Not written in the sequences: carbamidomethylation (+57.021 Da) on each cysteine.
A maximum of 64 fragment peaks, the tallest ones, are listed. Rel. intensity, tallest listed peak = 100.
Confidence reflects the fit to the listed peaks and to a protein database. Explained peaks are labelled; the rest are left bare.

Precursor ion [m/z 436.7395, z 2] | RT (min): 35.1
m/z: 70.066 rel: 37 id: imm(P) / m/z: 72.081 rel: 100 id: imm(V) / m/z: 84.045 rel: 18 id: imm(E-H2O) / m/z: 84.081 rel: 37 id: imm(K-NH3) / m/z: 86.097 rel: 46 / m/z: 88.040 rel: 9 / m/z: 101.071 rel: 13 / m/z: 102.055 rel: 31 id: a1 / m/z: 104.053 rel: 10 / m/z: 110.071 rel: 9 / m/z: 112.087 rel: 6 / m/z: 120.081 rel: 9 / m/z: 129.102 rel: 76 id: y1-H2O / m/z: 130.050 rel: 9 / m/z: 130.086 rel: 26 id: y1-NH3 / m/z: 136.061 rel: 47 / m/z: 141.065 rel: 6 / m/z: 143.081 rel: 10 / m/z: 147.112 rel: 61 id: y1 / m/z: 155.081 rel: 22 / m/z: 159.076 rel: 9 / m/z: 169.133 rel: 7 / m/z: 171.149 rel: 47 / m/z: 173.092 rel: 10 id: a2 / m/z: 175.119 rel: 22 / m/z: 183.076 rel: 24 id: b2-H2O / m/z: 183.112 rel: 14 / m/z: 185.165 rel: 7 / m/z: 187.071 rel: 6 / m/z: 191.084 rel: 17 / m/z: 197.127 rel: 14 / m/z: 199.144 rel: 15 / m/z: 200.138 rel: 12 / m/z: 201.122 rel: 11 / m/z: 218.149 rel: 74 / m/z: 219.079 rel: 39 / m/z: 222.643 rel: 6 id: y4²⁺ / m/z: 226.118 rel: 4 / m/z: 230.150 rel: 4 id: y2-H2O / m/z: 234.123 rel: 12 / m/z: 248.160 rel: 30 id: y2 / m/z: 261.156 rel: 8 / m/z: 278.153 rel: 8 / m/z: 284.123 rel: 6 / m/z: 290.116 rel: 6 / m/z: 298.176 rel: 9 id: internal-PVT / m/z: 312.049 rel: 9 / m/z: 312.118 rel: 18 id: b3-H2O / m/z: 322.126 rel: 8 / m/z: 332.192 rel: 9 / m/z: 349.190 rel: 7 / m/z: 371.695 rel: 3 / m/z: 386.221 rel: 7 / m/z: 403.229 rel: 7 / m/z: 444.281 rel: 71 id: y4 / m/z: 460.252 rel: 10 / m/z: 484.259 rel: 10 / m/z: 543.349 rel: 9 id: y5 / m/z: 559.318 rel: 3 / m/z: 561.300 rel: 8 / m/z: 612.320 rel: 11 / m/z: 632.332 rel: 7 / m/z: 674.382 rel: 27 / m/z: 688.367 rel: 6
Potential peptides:
- EAEVPVTK (very high, 99%)
PTMs: none; Elemental formula: C38H65N9O14; Mass error: -0.7 ppm; Backbone bonds with an ion: 4 of 7; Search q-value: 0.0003; Neutral mass: 871.464 Da; Stretches of unproven order: E1-E3, P5-V6

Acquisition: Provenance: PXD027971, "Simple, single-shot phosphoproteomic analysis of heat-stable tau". Species in the dataset: Macaca mulatta and Rattus norvegicus. Recorded for this sample: material: dorsolateral prefrontal cortex; time: 28.6 years of age; age group: aged; extract: heat-stable fraction, total lysate (unenriched). The protease here was trypsin. The instrument in this experiment was Q Exactive.